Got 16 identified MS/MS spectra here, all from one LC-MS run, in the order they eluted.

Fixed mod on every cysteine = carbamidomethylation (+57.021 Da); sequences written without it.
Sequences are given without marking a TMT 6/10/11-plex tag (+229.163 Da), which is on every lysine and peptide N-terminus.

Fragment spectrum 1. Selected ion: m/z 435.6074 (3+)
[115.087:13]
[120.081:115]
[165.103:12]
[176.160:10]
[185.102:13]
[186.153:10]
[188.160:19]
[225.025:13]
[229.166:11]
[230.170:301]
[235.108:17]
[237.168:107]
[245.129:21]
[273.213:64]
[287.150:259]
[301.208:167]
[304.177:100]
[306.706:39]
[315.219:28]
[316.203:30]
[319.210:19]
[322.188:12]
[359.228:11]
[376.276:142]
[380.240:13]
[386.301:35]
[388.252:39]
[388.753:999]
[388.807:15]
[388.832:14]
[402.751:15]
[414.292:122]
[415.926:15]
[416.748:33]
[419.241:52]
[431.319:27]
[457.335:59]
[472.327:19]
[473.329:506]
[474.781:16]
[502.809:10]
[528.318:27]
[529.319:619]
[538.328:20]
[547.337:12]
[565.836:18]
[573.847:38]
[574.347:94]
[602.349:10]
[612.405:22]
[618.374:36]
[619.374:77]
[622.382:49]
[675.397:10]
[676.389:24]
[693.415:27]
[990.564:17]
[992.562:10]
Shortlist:
1) ALDFRPK (confidence 99%)
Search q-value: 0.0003
Explained peaks:
ion	m/z
imm F	120.081
whole tag	230.170
y2 2+	237.168
a1	273.213
b1	301.208
int FR	304.177
y3-NH3 2+	306.706
y3 2+	315.219
y1	376.276
y4-NH3 2+	380.240
a2	386.301
y4 2+	388.753
b2	414.292
b5 2+	416.748
y2	473.329
y6 2+	502.809
b3	529.319
y3-NH3	612.405
b4	676.389

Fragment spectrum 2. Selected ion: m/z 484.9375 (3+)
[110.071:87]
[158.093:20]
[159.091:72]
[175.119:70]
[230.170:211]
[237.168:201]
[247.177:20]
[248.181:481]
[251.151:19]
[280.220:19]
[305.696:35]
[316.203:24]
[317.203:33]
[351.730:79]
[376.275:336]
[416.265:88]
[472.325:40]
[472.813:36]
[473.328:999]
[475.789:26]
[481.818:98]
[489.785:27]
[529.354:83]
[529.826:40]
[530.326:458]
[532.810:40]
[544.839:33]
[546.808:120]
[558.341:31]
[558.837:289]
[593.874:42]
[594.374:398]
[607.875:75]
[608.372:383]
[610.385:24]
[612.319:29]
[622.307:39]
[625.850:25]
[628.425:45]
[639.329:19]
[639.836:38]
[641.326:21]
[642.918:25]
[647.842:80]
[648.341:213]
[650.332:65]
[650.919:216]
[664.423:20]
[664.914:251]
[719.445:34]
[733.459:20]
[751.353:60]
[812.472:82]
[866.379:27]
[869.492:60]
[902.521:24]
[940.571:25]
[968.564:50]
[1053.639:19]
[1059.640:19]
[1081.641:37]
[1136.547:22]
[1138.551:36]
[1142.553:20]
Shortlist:
1) KDEFNWR (confidence 90%)
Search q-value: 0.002
Explained peaks:
ion	m/z
y1-NH3	158.093
imm W	159.091
y1	175.119
whole tag	230.170
b2 2+	351.730
b4 2+	489.785
b5 2+	546.808
y4	622.307
y5	751.353
y6	866.379

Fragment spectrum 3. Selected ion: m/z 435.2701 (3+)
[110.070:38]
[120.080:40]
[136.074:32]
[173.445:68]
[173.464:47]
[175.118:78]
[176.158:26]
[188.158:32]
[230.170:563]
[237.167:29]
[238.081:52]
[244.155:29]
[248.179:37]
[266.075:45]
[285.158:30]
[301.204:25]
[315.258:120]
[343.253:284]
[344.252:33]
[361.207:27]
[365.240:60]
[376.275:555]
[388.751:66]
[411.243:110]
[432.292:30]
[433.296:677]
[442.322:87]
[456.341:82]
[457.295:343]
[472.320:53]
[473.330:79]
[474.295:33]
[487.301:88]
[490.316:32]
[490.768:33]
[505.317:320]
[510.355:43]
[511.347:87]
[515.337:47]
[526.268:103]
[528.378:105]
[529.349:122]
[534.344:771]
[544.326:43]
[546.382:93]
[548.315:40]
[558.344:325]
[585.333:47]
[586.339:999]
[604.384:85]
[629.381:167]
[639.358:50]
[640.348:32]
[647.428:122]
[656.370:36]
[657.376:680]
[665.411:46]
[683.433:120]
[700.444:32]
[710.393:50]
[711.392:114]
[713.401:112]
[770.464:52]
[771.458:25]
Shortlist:
1) INEAITGK (confidence 99%)
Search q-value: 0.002
Explained peaks:
ion	m/z
whole tag	230.170
a1	315.258
b1	343.253
y1	376.275
y2	433.296
b2	457.295
y3	534.344
a3	558.344
b3	586.339
a4	629.381
b4-NH3	640.348
y4	647.428
b4	657.376
b5	770.464

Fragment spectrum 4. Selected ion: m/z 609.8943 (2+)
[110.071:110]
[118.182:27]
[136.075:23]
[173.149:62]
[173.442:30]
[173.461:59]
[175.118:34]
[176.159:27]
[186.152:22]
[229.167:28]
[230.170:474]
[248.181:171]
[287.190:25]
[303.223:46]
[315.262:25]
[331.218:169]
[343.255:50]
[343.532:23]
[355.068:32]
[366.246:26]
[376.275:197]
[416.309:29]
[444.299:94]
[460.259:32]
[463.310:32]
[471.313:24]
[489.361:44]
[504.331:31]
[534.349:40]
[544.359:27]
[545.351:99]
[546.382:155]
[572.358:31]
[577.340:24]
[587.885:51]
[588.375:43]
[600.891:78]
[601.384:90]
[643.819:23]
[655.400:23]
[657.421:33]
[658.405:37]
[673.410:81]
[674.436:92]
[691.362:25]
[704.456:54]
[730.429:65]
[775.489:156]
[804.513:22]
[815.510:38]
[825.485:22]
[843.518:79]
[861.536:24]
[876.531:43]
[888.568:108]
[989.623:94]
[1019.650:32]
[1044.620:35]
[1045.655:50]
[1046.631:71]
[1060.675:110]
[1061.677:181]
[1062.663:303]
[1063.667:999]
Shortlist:
1) TLTQGLK (confidence 99%)
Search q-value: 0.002
Explained peaks:
ion	m/z
whole tag	230.170
a1	303.223
b1	331.218
y1	376.275
a2	416.309
b2	444.299
y2	489.361
b3	545.351
y3	546.382
precursor-H2O 2+	600.891
precursor-NH3 2+	601.384
b4-H2O	655.400
y4-NH3	657.421
b4	673.410
y4	674.436
b5	730.429
y5	775.489
b6	843.518
y6	888.568

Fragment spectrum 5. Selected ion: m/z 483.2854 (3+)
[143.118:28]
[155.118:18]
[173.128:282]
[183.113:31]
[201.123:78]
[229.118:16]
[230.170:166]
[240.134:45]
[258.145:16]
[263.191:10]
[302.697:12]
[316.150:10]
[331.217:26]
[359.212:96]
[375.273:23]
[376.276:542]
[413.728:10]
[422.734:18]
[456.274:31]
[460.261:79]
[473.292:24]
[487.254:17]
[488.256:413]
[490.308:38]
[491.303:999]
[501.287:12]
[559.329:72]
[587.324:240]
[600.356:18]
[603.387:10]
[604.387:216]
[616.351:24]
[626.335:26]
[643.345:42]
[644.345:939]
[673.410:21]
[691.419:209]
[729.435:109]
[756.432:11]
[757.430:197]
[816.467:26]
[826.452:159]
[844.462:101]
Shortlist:
1) EEVGLSLDK (confidence 99%)
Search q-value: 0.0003
Explained peaks:
ion	m/z
int LS-CO	173.128
int LS-H2O	183.113
int LS	201.123
int EV	229.118
whole tag	230.170
int GLS-H2O	240.134
int GLS	258.145
y3 2+	302.697
int SLD	316.150
a1	331.217
b1	359.212
y1	376.276
a2	460.261
y2-H2O	473.292
b2	488.256
y2	491.303
a3	559.329
b3	587.324
y3	604.387
a4	616.351
b4-H2O	626.335
b4	644.345
y4-H2O	673.410
y4	691.419
a5	729.435
b5	757.430
a6	816.467
b6-H2O	826.452
b6	844.462

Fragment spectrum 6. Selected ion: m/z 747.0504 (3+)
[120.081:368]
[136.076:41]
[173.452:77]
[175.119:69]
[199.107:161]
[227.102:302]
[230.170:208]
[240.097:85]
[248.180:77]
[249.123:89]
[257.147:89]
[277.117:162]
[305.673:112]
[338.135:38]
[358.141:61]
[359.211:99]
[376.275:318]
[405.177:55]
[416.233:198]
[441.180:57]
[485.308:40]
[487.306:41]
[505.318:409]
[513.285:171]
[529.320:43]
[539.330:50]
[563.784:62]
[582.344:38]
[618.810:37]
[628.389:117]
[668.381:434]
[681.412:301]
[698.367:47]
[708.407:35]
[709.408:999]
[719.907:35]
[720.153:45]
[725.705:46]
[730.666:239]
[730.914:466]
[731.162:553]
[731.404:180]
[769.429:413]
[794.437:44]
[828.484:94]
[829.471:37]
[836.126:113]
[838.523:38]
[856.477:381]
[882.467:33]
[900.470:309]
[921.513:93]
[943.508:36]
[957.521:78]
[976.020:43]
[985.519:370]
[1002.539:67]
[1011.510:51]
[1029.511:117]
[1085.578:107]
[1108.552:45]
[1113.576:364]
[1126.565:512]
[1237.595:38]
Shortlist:
1) EGPPVFEQPEMTYEK (confidence 99%)
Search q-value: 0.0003
Explained peaks:
ion	m/z
imm F	120.081
imm Y	136.076
int PE-CO	199.107
int PE	227.102
whole tag	230.170
int FE-CO	249.123
int FE	277.117
int PEM	358.141
b1	359.211
y1	376.275
int FEQ	405.177
b2	416.233
y2-H2O	487.306
y2	505.318
b3	513.285
y7 2+	563.784
y8-H2O 2+	618.810
y3	668.381
a5	681.412
b5	709.408
y4	769.429
a6	828.484
b6	856.477
y5	900.470
a7	957.521
b7	985.519
y6-H2O	1011.510
y6	1029.511
a8	1085.578
y7-H2O	1108.552
b8	1113.576
y7	1126.565
y8-NH3	1237.595

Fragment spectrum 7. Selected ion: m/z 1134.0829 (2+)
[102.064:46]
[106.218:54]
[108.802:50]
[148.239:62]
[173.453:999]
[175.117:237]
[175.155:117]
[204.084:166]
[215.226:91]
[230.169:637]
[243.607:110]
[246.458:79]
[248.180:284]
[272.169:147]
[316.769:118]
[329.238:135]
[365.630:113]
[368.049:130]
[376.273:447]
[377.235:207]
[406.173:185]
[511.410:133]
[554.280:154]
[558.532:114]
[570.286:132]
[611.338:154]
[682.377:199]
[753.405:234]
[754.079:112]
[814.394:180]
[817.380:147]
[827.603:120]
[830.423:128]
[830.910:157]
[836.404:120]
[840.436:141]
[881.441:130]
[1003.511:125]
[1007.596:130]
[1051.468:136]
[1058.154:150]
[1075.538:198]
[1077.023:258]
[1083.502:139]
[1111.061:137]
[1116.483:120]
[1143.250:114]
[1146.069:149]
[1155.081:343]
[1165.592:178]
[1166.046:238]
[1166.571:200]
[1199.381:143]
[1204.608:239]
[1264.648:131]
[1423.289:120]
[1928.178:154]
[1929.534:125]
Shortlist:
1) FYAAASYVGLDGSDSSAK (confidence 90%)
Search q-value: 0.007
Explained peaks:
ion	m/z
whole tag	230.169
y1	376.273
b1	377.235
b3	611.338
b4	682.377
b5	753.405
b6	840.436
b7	1003.511
y10	1165.592
y11	1264.648

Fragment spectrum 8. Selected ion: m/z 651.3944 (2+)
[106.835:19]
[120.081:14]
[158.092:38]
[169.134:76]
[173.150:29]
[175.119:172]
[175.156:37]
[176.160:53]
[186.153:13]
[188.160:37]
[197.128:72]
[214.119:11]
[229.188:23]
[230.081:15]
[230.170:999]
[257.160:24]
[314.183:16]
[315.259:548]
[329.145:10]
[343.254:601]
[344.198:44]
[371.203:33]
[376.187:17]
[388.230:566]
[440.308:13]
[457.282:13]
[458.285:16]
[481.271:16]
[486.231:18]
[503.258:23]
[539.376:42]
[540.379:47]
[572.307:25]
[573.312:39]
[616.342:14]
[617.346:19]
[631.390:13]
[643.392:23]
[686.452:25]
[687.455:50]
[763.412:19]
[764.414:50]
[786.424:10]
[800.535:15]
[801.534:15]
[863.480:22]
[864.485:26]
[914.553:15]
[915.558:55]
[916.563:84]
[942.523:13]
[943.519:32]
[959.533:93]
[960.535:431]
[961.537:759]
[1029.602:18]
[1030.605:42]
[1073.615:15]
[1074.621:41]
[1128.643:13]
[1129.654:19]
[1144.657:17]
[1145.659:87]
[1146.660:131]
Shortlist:
1) IPVFLDGGVR (confidence 99%)
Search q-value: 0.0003
Explained peaks:
ion	m/z
imm F	120.081
y1-NH3	158.092
y1	175.119
int GGV	214.119
whole tag	230.170
y2-NH3	257.160
y3-NH3	314.183
a1	315.259
int DGGV	329.145
b1	343.254
int PVF	344.198
y4-NH3	371.203
int FLD	376.187
y4	388.230
b2	440.308
int PVFL	457.282
y5-NH3	486.231
y5	503.258
b3	539.376
int PVFLD	572.307
y6	616.342
y7	763.412
b6	914.553
y9	959.533

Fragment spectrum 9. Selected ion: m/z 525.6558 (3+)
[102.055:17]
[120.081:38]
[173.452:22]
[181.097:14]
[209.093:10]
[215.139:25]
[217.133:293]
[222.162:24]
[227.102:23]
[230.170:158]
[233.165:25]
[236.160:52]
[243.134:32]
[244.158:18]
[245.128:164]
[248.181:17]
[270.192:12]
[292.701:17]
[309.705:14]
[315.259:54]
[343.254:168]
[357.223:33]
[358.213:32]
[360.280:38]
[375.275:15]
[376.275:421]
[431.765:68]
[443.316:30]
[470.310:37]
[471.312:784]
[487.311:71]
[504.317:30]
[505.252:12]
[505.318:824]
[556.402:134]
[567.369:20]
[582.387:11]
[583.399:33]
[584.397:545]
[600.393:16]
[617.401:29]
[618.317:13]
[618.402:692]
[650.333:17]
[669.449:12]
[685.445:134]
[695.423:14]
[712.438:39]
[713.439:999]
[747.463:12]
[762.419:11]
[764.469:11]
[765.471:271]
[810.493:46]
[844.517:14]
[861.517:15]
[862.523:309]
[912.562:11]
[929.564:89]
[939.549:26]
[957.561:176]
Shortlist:
1) IQIEPFLEK (confidence 99%)
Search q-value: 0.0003
Explained peaks:
ion	m/z
imm E	102.055
imm F	120.081
int EP-H2O	209.093
int IE-CO	215.139
int PF-CO	217.133
int EP	227.102
whole tag	230.170
int IE	243.134
y2-H2O 2+	244.158
int PF	245.128
y3 2+	309.705
a1	315.259
b1	343.254
int PFL	358.213
y1	376.275
y5 2+	431.765
a2	443.316
b2	471.312
y2-H2O	487.311
y2	505.318
a3	556.402
b3-NH3	567.369
b3	584.397
y3-H2O	600.393
y3	618.402
a4	685.445
b4-H2O	695.423
b4	713.439
y4-H2O	747.463
y4	765.471
b5	810.493
y5-H2O	844.517
y5	862.523
a6	929.564
b6-H2O	939.549
b6	957.561

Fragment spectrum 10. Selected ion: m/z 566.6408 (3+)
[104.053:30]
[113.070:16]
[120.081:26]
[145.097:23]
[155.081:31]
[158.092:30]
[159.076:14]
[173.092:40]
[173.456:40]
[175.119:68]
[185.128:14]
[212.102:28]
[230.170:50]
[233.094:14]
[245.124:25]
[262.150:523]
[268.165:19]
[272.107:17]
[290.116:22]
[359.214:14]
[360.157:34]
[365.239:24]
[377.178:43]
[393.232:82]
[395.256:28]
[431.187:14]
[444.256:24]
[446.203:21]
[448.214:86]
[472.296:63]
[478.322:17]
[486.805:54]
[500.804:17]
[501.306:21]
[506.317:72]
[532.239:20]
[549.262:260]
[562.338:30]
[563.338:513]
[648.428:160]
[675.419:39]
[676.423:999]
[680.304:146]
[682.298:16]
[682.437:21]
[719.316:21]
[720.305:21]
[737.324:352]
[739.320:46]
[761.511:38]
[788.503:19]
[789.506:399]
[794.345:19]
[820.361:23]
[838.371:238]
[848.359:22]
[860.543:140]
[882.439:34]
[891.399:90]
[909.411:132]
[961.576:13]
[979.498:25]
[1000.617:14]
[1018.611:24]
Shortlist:
1) YLGLLATGMTADSR (confidence 99%)
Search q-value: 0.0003
Explained peaks:
ion	m/z
imm M	104.053
int AT-CO	145.097
int AT-H2O	155.081
y1-NH3	158.092
int TG	159.076
int AT	173.092
y1	175.119
int LA	185.128
whole tag	230.170
int MT	233.094
y2-NH3	245.124
y2	262.150
int TGM-H2O	272.107
int TGM	290.116
a1	365.239
y3	377.178
b1	393.232
y4-NH3	431.187
y9-H2O 2+	446.203
y4	448.214
a2	478.322
b2	506.317
y5-NH3	532.239
y5	549.262
b3	563.338
a4	648.428
b4	676.423
y6	680.304
y7-H2O	719.316
y7	737.324
a5	761.511
b5	789.506
y8-H2O	820.361
y8	838.371
b6	860.543
y9-H2O	891.399
y9	909.411
b8	1018.611

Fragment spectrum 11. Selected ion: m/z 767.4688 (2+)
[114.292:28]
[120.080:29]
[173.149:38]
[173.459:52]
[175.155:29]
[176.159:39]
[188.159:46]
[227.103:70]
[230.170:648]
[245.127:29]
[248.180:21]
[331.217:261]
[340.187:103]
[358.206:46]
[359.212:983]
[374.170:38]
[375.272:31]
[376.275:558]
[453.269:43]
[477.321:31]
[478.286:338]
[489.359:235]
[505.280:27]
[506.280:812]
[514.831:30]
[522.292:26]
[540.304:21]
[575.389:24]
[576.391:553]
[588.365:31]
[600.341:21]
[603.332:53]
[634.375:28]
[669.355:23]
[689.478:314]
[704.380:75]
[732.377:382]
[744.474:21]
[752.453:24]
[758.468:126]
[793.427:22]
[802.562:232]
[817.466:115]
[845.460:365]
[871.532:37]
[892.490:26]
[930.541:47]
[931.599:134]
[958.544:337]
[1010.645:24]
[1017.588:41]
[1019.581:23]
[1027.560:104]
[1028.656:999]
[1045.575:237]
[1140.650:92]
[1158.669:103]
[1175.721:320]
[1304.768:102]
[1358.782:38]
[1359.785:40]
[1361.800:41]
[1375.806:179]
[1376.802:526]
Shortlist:
1) EFPELLSIK (confidence 99%)
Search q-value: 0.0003
Protein: Trifunctional UDP-glucose 4,6-dehydratase/UDP-4-keto-6-deoxy-D-glucose 3,5-epimerase/UDP-4-keto-L-rhamnose-reductase RHM1 (RHM1, Q9SYM5)
Position in protein: 647-655
Explained peaks:
ion	m/z
imm F	120.080
int PE	227.103
whole tag	230.170
int FP	245.127
a1	331.217
int PEL	340.187
b1	359.212
int FPE	374.170
y1	376.275
int PELL	453.269
a2	478.286
y2	489.359
b2	506.280
y7 2+	514.831
int PELLS	540.304
y3	576.391
y8 2+	588.365
b3	603.332
y4	689.478
a4	704.380
b4	732.377
precursor-H2O 2+	758.468
y5	802.562
a5	817.466
b5	845.460
y6	931.599
b6	958.544
y7-H2O	1010.645
b7-H2O	1027.560
y7	1028.656
b7	1045.575
b8-H2O	1140.650
b8	1158.669
y8	1175.721

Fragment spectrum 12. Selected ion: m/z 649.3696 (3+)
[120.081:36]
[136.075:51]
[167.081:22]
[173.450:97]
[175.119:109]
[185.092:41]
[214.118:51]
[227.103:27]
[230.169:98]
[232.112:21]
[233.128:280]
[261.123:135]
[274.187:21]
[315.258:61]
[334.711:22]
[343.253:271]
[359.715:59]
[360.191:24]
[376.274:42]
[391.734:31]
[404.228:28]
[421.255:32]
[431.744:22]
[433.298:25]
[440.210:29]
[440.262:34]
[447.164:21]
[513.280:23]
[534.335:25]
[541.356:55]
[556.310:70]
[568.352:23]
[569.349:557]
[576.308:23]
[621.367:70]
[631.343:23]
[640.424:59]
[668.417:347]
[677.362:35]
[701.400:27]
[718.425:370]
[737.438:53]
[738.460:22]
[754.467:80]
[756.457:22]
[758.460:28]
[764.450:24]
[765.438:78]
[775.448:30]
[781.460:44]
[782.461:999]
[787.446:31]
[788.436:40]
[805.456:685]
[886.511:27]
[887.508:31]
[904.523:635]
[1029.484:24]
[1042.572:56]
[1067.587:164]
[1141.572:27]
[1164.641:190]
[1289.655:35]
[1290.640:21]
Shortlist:
1) LPEVNPYVSPSLFVR (confidence 99%)
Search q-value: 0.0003
Explained peaks:
ion	m/z
imm F	120.081
imm Y	136.075
int SP-H2O	167.081
y1	175.119
int SP	185.092
int VN	214.118
int PE	227.103
whole tag	230.169
int PY-CO	233.128
int PY	261.123
y2	274.187
a1	315.258
b1	343.253
y6 2+	359.715
int PYV	360.191
y3-NH3	404.228
y3	421.255
int PEVN	440.210
y4	534.335
a3	541.356
b3	569.349
y5	621.367
a4	640.424
b4	668.417
y6-NH3	701.400
y6	718.425
a5	754.467
b5-H2O	764.450
b5-NH3	765.438
b5	782.461
y7-H2O	787.446
y7-NH3	788.436
y7	805.456
y8-H2O	886.511
y8-H2O M+1	887.508
y8	904.523
b7	1042.572
y9	1067.587
y10	1164.641

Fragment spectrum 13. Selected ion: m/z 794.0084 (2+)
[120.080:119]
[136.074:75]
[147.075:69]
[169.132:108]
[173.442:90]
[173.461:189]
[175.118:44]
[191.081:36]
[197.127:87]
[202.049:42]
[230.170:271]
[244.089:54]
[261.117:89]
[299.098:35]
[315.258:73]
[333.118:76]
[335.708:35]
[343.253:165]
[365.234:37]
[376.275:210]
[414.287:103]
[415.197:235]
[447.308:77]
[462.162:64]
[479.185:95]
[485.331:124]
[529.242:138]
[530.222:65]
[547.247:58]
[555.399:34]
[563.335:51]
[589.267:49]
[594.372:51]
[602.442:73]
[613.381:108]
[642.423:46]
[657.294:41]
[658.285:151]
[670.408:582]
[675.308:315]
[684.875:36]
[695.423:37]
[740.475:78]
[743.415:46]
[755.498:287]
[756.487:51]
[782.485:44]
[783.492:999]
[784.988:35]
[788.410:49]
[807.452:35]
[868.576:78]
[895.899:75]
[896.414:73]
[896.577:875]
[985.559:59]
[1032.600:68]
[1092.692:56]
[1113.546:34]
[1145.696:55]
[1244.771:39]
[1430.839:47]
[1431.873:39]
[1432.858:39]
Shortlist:
1) IVLSEVDILK (confidence 90%)
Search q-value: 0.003
Explained peaks:
ion	m/z
whole tag	230.170
a1	315.258
b1	343.253
y1	376.275
b3	555.399
y3	602.442
b7	985.559
y7	1032.600
y8	1145.696
y9	1244.771

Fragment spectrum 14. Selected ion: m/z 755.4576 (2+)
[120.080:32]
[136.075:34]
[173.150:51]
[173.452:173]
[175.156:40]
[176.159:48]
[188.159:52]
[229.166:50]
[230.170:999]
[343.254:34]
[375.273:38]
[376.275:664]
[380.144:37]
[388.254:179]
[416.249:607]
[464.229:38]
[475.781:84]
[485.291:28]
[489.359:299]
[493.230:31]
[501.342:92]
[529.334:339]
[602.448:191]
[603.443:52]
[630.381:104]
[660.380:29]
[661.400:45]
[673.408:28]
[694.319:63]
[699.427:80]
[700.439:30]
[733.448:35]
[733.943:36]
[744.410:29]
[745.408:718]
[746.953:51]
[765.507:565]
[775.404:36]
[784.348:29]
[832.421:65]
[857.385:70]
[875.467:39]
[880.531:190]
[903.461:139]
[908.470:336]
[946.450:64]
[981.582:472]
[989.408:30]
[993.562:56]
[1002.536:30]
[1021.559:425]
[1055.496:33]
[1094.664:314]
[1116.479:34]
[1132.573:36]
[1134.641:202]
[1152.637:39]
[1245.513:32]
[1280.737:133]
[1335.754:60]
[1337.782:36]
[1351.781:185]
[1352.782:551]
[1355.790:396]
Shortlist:
1) WITDYLIK (confidence 99%)
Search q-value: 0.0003
Explained peaks:
ion	m/z
imm Y	136.075
whole tag	230.170
y1	376.275
int TDY	380.144
a1	388.254
b1	416.249
y2	489.359
int ITDY	493.230
a2	501.342
b2	529.334
y3	602.448
b3	630.381
b4	745.408
y4	765.507
y5	880.531
b5	908.470
y6	981.582
a6	993.562
b6	1021.559
y7	1094.664
b7	1134.641

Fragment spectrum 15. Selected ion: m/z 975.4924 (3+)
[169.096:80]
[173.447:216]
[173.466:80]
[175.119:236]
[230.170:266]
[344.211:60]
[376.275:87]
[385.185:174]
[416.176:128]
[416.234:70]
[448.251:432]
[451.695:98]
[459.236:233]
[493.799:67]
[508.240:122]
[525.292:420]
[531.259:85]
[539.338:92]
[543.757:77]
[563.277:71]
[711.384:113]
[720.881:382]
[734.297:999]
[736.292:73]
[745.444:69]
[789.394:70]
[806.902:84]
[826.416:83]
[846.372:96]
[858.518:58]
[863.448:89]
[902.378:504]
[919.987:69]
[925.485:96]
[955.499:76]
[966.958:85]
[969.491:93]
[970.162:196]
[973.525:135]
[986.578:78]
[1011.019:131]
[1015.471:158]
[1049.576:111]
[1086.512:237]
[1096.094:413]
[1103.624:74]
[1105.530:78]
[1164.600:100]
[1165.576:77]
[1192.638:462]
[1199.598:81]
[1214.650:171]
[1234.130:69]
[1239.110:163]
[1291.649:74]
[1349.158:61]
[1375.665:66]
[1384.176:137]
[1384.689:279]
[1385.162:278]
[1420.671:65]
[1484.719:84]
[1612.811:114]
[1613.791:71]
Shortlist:
1) NDCDPALALLGDYIDKEDSSVR (confidence 99%)
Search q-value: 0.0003
Protein: 26S proteasome non-ATPase regulatory subunit 2 homolog A (RPN1A, Q9SIV2)
Position in protein: 462-483
Explained peaks:
ion	m/z
int PA	169.096
y1	175.119
whole tag	230.170
b1	344.211
y4	448.251
b2	459.236
y7 2+	525.292
y5	563.277
y10 2+	720.881
b4	734.297
y12 2+	806.902
y13 2+	863.448
b6	902.378
y14 2+	919.987
y15 2+	955.499
precursor-H2O 3+	969.491
b7	1015.471
y7	1049.576
b8	1086.512
y18 2+	1096.094
y8	1164.600
b9	1199.598
b18 2+	1239.110
b21 2+	1375.665
b12	1484.719
y12	1612.811

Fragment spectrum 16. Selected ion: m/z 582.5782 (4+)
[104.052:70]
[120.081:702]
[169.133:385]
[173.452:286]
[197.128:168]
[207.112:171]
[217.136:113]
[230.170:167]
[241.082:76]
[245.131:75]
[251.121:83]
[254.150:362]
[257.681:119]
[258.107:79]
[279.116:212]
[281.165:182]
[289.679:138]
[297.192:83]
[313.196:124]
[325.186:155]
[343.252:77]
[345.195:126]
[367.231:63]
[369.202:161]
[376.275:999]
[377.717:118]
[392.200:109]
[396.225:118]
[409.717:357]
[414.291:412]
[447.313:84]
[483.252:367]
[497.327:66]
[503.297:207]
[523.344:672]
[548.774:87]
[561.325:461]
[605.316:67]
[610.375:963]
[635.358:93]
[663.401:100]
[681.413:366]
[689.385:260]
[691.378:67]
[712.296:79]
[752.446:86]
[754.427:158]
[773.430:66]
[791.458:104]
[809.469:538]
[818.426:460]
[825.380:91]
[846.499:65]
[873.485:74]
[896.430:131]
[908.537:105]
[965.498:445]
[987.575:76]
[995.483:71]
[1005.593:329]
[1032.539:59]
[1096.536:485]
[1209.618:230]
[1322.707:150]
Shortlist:
1) LAM[Oxidation]QEFMILPVGAASFK (confidence 99%)
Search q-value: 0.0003
Explained peaks:
ion	m/z
imm M	104.052
imm F	120.081
int PV-CO	169.133
int PV	197.128
int MI-CO	217.136
whole tag	230.170
int MI	245.131
int FM-CO	251.121
int PVG	254.150
int QE	258.107
int FM	279.116
int PVGA	325.186
b1	343.252
int LPVG	367.231
y1	376.275
int FMI	392.200
int PVGAA	396.225
b2	414.291
int PVGAAS	483.252
b3-CH4SO	497.327
y8 2+	503.297
y2	523.344
b3	561.325
y3	610.375
y4-H2O	663.401
y4	681.413
b4	689.385
y5	752.446
b5-CH4SO	754.427
y6-H2O	791.458
y6	809.469
b5	818.426
y7	908.537
b6	965.498
y8-H2O	987.575
y8	1005.593
b7-CH4SO	1032.539
b7	1096.536
b8	1209.618
b9	1322.707

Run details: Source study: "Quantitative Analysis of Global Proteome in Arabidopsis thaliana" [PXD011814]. Sample organism: Arabidopsis thaliana. Liquid nitrogen grinding, urea lysis, TCA precipitation, trypsin digestion, TMT 6-plex labelling, high pH RP-HPLC into 18 fractions, nanoLC-MS/MS on Q Exactive with EASY-nLC 1000. Sample conditions: material: seedling. Proteins were digested with trypsin. Data were collected with HCD fragmentation on Q Exactive.